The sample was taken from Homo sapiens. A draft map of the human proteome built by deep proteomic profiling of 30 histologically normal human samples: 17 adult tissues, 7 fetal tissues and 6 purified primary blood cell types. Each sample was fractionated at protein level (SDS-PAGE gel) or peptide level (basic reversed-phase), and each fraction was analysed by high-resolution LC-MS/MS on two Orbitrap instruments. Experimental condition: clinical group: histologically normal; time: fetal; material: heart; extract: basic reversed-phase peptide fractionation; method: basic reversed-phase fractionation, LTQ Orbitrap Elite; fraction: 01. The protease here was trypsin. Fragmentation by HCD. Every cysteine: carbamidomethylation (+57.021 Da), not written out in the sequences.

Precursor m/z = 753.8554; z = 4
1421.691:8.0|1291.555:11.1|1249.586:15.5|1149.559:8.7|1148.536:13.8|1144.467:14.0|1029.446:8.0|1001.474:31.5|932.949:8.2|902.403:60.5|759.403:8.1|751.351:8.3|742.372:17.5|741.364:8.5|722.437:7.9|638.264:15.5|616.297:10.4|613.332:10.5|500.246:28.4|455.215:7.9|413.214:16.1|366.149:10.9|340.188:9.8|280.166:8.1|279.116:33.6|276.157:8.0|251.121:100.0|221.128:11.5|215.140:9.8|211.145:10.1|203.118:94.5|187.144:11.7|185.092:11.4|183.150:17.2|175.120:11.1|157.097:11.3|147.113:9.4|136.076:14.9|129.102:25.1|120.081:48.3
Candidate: FMSPLEDQTVKEGETATFVCELSHEK, probability 99%
Elemental formula: C130H202N32O46S2
Precursor mass error: +1.1 ppm
Matched intensity: 68%
Backbone bonds with an ion: 14 of 25
Fragment assignments: 147.11 -> y1 | 276.16 -> y2 | 413.21 -> y3 | 500.25 -> y4 | 613.33 -> y5 | 742.37 -> y6 | 902.40 -> y7 | 1001.47 -> y8 | 1249.59 -> y10 | 1421.69 -> y12 | 279.12 -> b2 | 366.15 -> b3 | 1148.54 -> b10 | 932.95 -> b17(2+) | 129.10 -> y1-H2O | 616.30 -> y10-H2O(2+) | 251.12 -> a2 | 157.10 -> int. SP-CO | 183.15 -> int. PL-CO | 185.09 -> int. SP | 211.15 -> int. PL | 340.19 -> int. PLE | 455.22 -> int. PLED | 120.08 -> imm F